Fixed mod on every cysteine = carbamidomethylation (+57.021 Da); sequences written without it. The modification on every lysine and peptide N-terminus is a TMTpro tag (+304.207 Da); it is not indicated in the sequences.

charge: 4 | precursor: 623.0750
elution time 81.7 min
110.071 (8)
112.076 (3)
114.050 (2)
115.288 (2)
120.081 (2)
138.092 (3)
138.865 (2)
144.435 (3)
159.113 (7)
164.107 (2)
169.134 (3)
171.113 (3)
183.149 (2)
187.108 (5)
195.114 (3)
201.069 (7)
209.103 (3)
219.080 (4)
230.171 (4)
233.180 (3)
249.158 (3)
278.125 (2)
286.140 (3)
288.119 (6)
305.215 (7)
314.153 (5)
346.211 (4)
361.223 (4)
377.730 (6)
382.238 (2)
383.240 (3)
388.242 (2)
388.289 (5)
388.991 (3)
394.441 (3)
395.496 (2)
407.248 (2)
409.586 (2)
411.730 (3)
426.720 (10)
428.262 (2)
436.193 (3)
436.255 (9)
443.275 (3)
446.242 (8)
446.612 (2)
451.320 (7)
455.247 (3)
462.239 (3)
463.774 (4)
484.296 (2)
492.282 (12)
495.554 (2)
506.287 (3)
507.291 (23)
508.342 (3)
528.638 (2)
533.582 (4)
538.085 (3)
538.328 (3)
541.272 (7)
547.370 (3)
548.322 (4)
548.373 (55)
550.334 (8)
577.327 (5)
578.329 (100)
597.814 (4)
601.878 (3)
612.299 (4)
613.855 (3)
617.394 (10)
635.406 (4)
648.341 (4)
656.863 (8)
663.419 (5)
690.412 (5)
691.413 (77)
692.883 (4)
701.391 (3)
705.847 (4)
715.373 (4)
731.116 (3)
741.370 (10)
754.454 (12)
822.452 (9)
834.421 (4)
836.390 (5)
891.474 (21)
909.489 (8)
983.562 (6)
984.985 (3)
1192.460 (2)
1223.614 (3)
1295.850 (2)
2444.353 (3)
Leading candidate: MAALMSVADTLGTAHS[+79.9663]PK
Match probability: 0.99
Lower-ranked matches: nothing close
PTMs: phosphorylation on S16 | Error: -0.3 ppm | Matched intensity: 73% | Bonds covered: 16 of 17 | Protein: Probable E3 ubiquitin-protein ligase IRF2BPL (IRF2BPL, Q9H1B7) | Residues the ladder does not order: G12-T13
Ions assigned: 451.320 -> y(1); 548.373 -> y(2); 715.373 -> y(3); 426.720 -> y(4)^2+; 462.239 -> y(5)^2+; 541.272 -> y(7)^2+; 597.814 -> y(8)^2+; 648.341 -> y(9)^2+; 705.847 -> y(10)^2+; 741.370 -> y(11)^2+; 834.421 -> y(13)^2+; 436.255 -> b(1); 507.291 -> b(2); 578.329 -> b(3); 691.413 -> b(4); 822.452 -> b(5); 909.489 -> b(6); 617.394 -> y(3)-98; 754.454 -> y(4)-98; 377.730 -> y(4)-98^2+; 463.774 -> y(6)-98^2+; 983.562 -> y(7)-98; 492.282 -> y(7)-98^2+; 656.863 -> y(10)-98^2+; 891.474 -> b(6)-18; 550.334 -> a(3); 663.419 -> a(4); 159.113 -> int SV-28; 171.113 -> int VA; 187.108 -> int SV; 201.069 -> int MS-18; 209.103 -> int AH; 219.080 -> int MS; 286.140 -> int VAD; 288.119 -> int ADT; 110.071 -> Imm-H; 305.215 -> whole tag

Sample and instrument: The sample material stems from Homo sapiens. Conditions of this sample: strain: HEC-50B; material: cells; time: 12 days culture; extract: phosphopeptides (Fe-NTA enrichment); mixed conditions: wild type and MAPK14 knockout, 2D monolayer and 3D spheroid; fraction: 1. Protease used: trypsin. Recorded with HCD fragmentation (instrument: Orbitrap Exploris 480).